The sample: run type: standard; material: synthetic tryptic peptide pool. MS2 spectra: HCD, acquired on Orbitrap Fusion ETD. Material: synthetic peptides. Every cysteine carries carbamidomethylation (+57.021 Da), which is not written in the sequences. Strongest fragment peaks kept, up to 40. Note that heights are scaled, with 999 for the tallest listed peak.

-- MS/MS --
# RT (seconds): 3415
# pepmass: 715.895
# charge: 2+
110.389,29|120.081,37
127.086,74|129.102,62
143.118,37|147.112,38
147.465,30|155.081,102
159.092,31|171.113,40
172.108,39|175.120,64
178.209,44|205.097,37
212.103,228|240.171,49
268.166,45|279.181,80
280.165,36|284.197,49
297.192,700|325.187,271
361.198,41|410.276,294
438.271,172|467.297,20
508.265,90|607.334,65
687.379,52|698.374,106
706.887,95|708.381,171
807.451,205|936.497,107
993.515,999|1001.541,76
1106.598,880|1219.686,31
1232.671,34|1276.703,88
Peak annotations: 120.081 imm F, 127.086 a2, 143.118 internal GI-28, 155.081 b2, 159.092 imm W, 171.113 internal GI, 175.120 y1, 212.103 b3, 268.166 internal PGI, 284.197 internal GIL, 297.192 a4, 325.187 b4, 361.198 y2, 410.276 a5, 438.271 b5, 508.265 y3, 607.334 y4, 687.379 y12^2, 706.887 p-18^2, 708.381 y5, 807.451 y6, 936.497 y7, 993.515 y8, 1106.598 y9, 1219.686 y10, 1276.703 y11
Likeliest peptide: GPGILGEVTVFWR
Posterior probability: 99%
PTMs: none | Molecular formula: C68H103N17O17 | Theoretical neutral mass: 1429.7718 Da | Cleavages seen: 12 of 12 | Order taken from the database: none